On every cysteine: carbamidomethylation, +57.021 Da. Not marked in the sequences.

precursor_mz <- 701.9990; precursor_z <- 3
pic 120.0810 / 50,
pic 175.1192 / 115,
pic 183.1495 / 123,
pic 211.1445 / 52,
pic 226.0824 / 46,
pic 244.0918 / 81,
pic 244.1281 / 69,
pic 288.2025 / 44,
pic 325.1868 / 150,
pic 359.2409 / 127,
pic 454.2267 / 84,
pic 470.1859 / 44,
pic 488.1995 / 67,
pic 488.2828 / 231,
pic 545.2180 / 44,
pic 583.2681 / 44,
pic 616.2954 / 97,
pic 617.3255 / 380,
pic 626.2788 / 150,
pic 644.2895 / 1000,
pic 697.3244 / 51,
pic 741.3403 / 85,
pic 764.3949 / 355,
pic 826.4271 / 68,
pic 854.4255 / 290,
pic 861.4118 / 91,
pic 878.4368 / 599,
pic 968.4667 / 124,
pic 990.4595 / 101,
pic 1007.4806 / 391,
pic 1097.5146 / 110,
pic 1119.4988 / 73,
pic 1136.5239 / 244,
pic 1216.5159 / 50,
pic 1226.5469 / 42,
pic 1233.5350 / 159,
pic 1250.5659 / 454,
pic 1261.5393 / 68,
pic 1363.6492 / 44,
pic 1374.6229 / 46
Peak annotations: b6 at 644.2895, y7 at 878.4368, y10 at 1250.5659, y8 at 1007.4806, y5 at 617.3255, y6 at 764.3949, b8 at 854.4255, y9 at 1136.5239, y4 at 488.2828, y10-NH3 at 1233.5350, b6-H2O at 626.2788, int. PIN at 325.1868, y3 at 359.2409, b9 at 968.4667, int. PI-CO at 183.1495, y1 at 175.1192, b10 at 1097.5146, y8-NH3 at 990.4595, a6 at 616.2954, y7-NH3 at 861.4118, b7 at 741.3403, int. PINE at 454.2267, int. NE at 244.0918, y9-NH3 at 1119.4988, b2 at 244.1281, a8 at 826.4271, b4 at 488.1995, int. PI at 211.1445, immonium F at 120.0810, int. NE-H2O at 226.0824, b5 at 545.2180, y2 at 288.2025, y11 at 1363.6492, b4-H2O at 470.1859, int. PINEE at 583.2681, b11 at 1226.5469
Top hit: KDEN[Deamidated]GVPINEENFEEAIR
Confidence: 98%
Modifications: deamidation on N4
Elemental formula: C89H138N24O35
Calculated mass: 2102.9756 Da
Intensity explained: 97%
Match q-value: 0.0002
Source protein: NEDD8-activating enzyme E1 regulatory subunit (LOC113495846, A0A7E5VQM0)

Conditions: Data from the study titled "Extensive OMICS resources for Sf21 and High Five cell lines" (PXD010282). The study covers Spodoptera frugiperda and Trichoplusia ni. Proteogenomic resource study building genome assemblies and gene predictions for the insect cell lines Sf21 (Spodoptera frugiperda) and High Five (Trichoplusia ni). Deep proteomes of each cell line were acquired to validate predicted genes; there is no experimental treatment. Sample conditions: strain: High Five; material: cells; extract: tryptic peptides, high pH reversed-phase prefractionated; method: MaxQuant Andromeda peak list, HCD FTMS. The peptides come from proteins digested with trypsin. Charge deconvolution was applied to those fragments whose charge was readable.